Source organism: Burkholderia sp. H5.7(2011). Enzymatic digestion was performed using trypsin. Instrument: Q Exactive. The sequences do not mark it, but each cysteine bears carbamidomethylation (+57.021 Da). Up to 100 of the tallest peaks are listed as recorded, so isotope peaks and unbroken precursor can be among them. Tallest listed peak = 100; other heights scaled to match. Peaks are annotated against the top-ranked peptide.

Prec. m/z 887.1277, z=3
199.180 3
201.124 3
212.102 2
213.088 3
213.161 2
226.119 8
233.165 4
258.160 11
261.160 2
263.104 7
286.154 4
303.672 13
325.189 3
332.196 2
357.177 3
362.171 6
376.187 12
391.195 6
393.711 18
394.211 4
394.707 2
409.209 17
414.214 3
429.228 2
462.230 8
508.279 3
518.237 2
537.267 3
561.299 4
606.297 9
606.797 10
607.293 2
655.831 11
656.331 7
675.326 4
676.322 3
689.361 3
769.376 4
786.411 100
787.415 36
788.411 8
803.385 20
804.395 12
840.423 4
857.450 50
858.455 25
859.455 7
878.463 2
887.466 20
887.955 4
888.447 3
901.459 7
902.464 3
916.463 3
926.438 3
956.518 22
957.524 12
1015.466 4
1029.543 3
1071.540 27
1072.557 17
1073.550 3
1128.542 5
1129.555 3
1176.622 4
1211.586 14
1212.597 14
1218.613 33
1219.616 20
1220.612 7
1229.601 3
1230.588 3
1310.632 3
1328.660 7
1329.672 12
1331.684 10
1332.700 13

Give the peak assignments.
* 391.195 = y3
* 462.230 = y4
* 561.299 = y5
* 689.361 = y6
* 786.411 = y7
* 393.711 = y7++
* 857.450 = y8
* 429.228 = y8++
* 956.518 = y9
* 1071.540 = y10
* 1218.613 = y11
* 1331.684 = y12
* 286.154 = b2
* 414.214 = b3
* 675.326 = b6
* 803.385 = b7
* 1015.466 = b9
* 1128.542 = b10
* 1229.601 = b11
* 1328.660 = b12
* 769.376 = y7-NH3
* 840.423 = y8-NH3
* 1211.586 = b11-H2O
* 258.160 = a2
* 201.124 = internal TV
* 213.088 = internal PD
* 213.161 = internal VL
* 226.119 = internal QP
* 233.165 = internal LF-CO
* 261.160 = internal LF
* 263.104 = internal FD
* 325.189 = internal PQV
* 362.171 = internal FDV
* 376.187 = internal LFD
* 394.211 = y7++ isotope
* 676.322 = b6 isotope
* 787.415 = y7 isotope
* 788.411 = y7 2nd isotope
* 804.395 = b7 isotope
* 858.455 = y8 isotope
* 859.455 = y8 2nd isotope
* 957.524 = y9 isotope
* 1129.555 = b10 isotope
* 1212.597 = b11-H2O isotope
* 1219.616 = y11 isotope
* 1220.612 = y11 2nd isotope

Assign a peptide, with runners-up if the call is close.
* WVQGGFQPDLTVLFDVAPQVASER | confident

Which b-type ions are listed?
b2, b3, b6, b7, b9, b10, b11 and b12.